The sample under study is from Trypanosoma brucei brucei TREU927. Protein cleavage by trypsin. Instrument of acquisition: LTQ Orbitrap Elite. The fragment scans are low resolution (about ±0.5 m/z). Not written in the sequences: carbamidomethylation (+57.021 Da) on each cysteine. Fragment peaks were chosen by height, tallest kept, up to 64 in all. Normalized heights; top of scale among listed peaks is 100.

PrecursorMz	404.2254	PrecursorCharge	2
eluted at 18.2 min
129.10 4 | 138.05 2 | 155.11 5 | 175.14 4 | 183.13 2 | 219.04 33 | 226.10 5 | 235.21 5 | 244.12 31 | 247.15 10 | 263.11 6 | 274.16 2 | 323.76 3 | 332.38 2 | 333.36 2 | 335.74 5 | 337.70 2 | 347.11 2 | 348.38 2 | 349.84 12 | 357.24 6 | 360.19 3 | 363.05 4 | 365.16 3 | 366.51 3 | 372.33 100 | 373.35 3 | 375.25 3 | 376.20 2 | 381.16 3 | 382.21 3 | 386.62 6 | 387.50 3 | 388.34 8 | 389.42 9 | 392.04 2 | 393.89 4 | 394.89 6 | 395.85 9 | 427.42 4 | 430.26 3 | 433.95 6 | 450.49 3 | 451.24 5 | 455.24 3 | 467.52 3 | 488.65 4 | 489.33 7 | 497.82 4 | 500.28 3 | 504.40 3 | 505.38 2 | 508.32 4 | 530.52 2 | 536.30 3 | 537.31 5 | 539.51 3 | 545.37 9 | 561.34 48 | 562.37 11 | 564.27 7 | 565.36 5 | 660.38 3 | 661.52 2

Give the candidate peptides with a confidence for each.
M(+15.99)VGFIPK, almost certain, 99%

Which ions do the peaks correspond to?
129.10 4 y1-H2O | 138.05 2 ? | 155.11 5 ? | 175.14 4 ? | 183.13 2 ? | 219.04 33 a2 | 226.10 5 y2-H2O | 235.21 5 ? | 244.12 31 y2 | 247.15 10 b2 | 263.11 6 ? | 274.16 2 ? | 323.76 3 ? | 332.38 2 ? | 333.36 2 ? | 335.74 5 ? | 337.70 2 ? | 347.11 2 ? | 348.38 2 ? | 349.84 12 ? | 357.24 6 y3 | 360.19 3 ? | 363.05 4 ? | 365.16 3 ? | 366.51 3 ? | 372.33 100 ? | 373.35 3 ? | 375.25 3 ? | 376.20 2 ? | 381.16 3 ? | 382.21 3 ? | 386.62 6 ? | 387.50 3 ? | 388.34 8 ? | 389.42 9 ? | 392.04 2 ? | 393.89 4 ? | 394.89 6 ? | 395.85 9 ? | 427.42 4 ? | 430.26 3 ? | 433.95 6 ? | 450.49 3 ? | 451.24 5 b4 | 455.24 3 ? | 467.52 3 ? | 488.65 4 ? | 489.33 7 ? | 497.82 4 ? | 500.28 3 ? | 504.40 3 y4 | 505.38 2 ? | 508.32 4 ? | 530.52 2 ? | 536.30 3 ? | 537.31 5 ? | 539.51 3 ? | 545.37 9 ? | 561.34 48 y5 | 562.37 11 y5 isotope | 564.27 7 b5 | 565.36 5 ? | 660.38 3 y6 | 661.52 2 ?

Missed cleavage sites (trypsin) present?
There are none.

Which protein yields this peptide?
Uncharacterized protein (Tb04.2L9.1360, Q581Q0), residues 21 to 27.